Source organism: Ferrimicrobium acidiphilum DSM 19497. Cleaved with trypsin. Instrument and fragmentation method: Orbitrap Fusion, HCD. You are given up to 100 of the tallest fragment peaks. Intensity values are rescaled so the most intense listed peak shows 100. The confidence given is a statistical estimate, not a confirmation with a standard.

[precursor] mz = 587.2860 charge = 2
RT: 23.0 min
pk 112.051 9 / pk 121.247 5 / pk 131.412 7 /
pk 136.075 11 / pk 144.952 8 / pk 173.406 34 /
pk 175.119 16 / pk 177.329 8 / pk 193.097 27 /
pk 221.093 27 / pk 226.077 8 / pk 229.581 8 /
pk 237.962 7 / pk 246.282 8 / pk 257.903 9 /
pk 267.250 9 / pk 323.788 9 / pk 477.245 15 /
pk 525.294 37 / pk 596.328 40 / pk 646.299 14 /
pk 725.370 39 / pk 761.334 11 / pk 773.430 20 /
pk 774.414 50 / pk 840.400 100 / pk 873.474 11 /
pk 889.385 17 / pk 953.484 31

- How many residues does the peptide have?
  11 residues in total.

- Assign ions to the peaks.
  175.119 y1 +R; 525.294 y5; 596.328 y6 +A; 725.370 y7 +E; 840.400 y8 +D; 953.484 y9 +I; 477.245 y9++; 221.093 b2 +GY; 193.097 a2; 136.075 immonium Y

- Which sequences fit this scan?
  GYIDEAGGVHR [99%]

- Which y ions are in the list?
  y1, y5, y6, y7, y8 and y9.

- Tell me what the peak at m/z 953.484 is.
  m/z 953.484 = y9; the last 9 residues (IDEAGGVHR), charge 1+.